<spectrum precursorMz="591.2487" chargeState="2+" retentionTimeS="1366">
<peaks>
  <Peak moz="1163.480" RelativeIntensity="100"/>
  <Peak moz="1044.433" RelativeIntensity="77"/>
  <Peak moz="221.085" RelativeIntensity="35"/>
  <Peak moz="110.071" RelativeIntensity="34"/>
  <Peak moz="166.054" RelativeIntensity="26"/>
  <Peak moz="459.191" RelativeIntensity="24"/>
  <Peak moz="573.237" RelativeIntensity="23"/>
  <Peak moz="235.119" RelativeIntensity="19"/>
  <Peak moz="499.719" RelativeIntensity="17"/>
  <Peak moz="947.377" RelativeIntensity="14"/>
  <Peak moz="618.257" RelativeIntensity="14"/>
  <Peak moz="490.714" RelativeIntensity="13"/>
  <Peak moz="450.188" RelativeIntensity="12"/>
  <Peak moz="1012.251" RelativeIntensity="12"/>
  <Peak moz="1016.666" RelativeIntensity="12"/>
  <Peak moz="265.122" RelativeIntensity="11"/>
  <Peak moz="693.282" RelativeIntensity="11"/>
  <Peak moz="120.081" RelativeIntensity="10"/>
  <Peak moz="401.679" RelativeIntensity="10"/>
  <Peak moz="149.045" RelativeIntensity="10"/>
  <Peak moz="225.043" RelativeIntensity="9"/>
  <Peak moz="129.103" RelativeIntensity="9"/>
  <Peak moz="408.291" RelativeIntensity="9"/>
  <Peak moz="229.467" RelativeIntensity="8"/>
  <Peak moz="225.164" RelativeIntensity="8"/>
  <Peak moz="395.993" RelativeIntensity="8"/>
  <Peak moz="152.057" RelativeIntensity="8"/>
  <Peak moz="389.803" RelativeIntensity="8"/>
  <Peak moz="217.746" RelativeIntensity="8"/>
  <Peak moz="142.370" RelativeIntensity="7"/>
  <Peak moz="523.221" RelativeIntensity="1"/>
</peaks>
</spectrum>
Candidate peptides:
1) HPDVDEHSVM[Oxidation]: firm
Bond coverage: 6 of 9
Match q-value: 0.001
Residues whose order the peaks leave open: D3-D5, H7-S8
Fragment annotation: 110.07 is imm H, 166.05 is y1, 235.12 is b2, 265.12 is y2, 450.19 is b8-H2O²⁺, 459.19 is b8²⁺, 499.72 is b9-H2O²⁺, 618.26 is y5, 693.28 is b6, 947.38 is y8, 1044.43 is y9

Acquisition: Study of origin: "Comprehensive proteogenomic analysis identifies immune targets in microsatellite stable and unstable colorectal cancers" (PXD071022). Taxon: Homo sapiens. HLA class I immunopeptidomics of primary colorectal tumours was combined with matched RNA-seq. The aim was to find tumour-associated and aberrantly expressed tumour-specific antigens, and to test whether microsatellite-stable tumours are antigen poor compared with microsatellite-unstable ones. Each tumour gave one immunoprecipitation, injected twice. Sample conditions: material: primary tumor tissue (rectum); clinical group: rectum adenocarcinoma; extract: HLA class I peptides (W6/32 immunoprecipitation). The samples were not digested with a protease. Measured on Orbitrap Ascend.